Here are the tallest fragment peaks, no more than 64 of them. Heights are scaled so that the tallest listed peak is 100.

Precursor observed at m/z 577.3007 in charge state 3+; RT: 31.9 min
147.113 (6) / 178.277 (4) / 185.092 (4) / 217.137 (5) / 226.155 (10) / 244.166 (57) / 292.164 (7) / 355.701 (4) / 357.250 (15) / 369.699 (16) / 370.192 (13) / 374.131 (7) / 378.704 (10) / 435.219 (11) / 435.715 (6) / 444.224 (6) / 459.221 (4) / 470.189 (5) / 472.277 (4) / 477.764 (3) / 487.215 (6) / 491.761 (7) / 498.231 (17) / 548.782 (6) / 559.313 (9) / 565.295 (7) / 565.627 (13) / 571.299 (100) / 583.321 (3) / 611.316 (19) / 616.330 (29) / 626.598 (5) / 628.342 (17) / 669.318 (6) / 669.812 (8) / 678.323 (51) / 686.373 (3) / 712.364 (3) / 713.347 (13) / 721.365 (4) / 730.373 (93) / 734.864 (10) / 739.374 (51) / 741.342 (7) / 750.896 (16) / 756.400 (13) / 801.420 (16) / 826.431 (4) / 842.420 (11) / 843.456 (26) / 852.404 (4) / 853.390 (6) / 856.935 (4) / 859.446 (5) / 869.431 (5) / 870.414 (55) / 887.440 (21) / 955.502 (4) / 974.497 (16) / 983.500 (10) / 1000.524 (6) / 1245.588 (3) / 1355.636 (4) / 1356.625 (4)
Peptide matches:
1) QTERIQMINGSDLPK - 0.99
Theoretical neutral mass: 1728.8829 Da
Error: -1.5 ppm
Matched intensity: 86%
Backbone bonds with an ion: 13 of 14
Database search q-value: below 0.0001
From protein: Protein LTV1 homolog (LTV1, Q96GA3)
Location: 398-412
Species: Homo sapiens
Precursor neutral mass: 1728.880 Da
Order not shown by the fragments: R4-I5
Matched peaks:
147.113 (6) = y1 / 178.277 (4) = ? / 185.092 (4) = ? / 217.137 (5) = ? / 226.155 (10) = y2-H2O / 244.166 (57) = y2 / 292.164 (7) = ? / 355.701 (4) = ? / 357.250 (15) = y3 / 369.699 (16) = b6-H2O 2+ / 370.192 (13) = b6-NH3 2+ / 374.131 (7) = int. NGSD / 378.704 (10) = b6 2+ / 435.219 (11) = b7-H2O 2+ / 435.715 (6) = b7-NH3 2+ / 444.224 (6) = b7 2+ / 459.221 (4) = ? / 470.189 (5) = ? / 472.277 (4) = y4 / 477.764 (3) = ? / 487.215 (6) = ? / 491.761 (7) = b8-H2O 2+ / 498.231 (17) = b4-NH3 / 548.782 (6) = b9-H2O 2+ / 559.313 (9) = y5 / 565.295 (7) = ? / 565.627 (13) = ? / 571.299 (100) = precursor-H2O 3+ / 583.321 (3) = ? / 611.316 (19) = b5-NH3 / 616.330 (29) = y6 / 626.598 (5) = ? / 628.342 (17) = b5 / 669.318 (6) = ? / 669.812 (8) = ? / 678.323 (51) = b12-H2O 2+ / 686.373 (3) = y12 2+ / 712.364 (3) = y7-H2O / 713.347 (13) = y7-NH3 / 721.365 (4) = ? / 730.373 (93) = y7 / 734.864 (10) = b13-H2O 2+ / 739.374 (51) = b6-NH3 / 741.342 (7) = ? / 750.896 (16) = y13 2+ / 756.400 (13) = b6 / 801.420 (16) = y14 2+ / 826.431 (4) = y8-NH3 / 842.420 (11) = ? / 843.456 (26) = y8 / 852.404 (4) = ? / 853.390 (6) = ? / 856.935 (4) = ? / 859.446 (5) = a7 / 869.431 (5) = b7-H2O / 870.414 (55) = b7-NH3 / 887.440 (21) = b7 / 955.502 (4) = ? / 974.497 (16) = y9 / 983.500 (10) = b8-NH3 / 1000.524 (6) = b8 / 1245.588 (3) = ? / 1355.636 (4) = b12-H2O / 1356.625 (4) = b12-NH3

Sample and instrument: Species in the dataset: Homo sapiens and Mus musculus. Conditions of this sample: genotype: JMJD5 wild type. Digestion: trypsin. MS/MS on Orbitrap Fusion Lumos, fragmentation by HCD.